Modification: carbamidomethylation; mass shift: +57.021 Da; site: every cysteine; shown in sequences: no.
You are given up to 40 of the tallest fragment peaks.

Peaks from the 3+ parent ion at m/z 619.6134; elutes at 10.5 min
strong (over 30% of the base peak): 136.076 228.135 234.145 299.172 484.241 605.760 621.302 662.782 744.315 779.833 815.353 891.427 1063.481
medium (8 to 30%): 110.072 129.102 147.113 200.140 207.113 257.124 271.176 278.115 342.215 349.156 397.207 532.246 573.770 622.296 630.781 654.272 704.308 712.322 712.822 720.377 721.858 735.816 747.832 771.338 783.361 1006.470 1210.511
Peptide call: GGIAAYNM(+15.99)GDGNVHSYSK 0.99
Mods: oxidation on M8; Formula: C78H117N23O28S; Error: +1.3 ppm; Cleavages seen: 14 of 17; Neutral mass: 1855.818 Da
Fragment ions: 110.07 = Imm-H, 129.10 = y1-18, 136.08 = Imm-Y, 147.11 = y1, 200.14 = a3, 228.14 = b3, 234.15 = y2, 271.18 = a4, 278.12 = int. YN, 299.17 = b4, 397.21 = y3, 484.24 = y4, 532.25 = y10^2, 605.76 = y11^2, 621.30 = y5, 630.78 = y12-64^2, 654.27 = y12-17^2, 662.78 = y12^2, 720.38 = y6, 744.32 = y13^2, 747.83 = y14-64^2, 779.83 = y14^2, 815.35 = y15^2, 891.43 = y8, 1006.47 = y9, 1063.48 = y10, 1210.51 = y11

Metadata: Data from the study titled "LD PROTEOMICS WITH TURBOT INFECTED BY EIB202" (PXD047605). Derived from Scophthalmus maximus. Liver homogenised in sucrose buffer, lipid droplets purified by ultracentrifugation and washing, proteins extracted; 4D label-free LC-MS/MS on Q Exactive HF. Digestion protease: trypsin. Fragmentation by HCD; spectra measured on Q Exactive HF.